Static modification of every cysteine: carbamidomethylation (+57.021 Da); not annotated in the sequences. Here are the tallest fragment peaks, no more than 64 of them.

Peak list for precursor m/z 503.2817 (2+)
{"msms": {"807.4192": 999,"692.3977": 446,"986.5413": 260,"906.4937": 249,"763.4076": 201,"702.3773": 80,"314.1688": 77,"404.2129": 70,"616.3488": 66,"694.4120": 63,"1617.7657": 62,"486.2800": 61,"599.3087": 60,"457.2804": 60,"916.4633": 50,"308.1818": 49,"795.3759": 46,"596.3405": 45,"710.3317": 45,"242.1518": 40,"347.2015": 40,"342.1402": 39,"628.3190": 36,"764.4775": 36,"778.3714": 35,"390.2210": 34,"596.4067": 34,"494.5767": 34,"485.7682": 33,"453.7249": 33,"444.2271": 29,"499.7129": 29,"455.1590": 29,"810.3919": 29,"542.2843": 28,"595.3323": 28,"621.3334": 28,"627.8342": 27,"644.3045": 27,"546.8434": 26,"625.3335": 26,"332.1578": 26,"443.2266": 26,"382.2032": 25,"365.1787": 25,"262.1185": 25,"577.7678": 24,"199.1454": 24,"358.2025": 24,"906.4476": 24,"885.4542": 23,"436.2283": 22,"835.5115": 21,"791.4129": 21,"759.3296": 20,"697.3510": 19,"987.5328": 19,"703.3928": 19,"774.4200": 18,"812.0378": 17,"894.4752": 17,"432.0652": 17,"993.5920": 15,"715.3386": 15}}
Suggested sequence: unidentified
Measured neutral mass: 1004.549 Da

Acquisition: The origin of the sample is Mus musculus. Protease: trypsin. Instrument | timsTOF Pro. Fragment peaks have been charge-reduced to 1+ wherever their charge could be determined.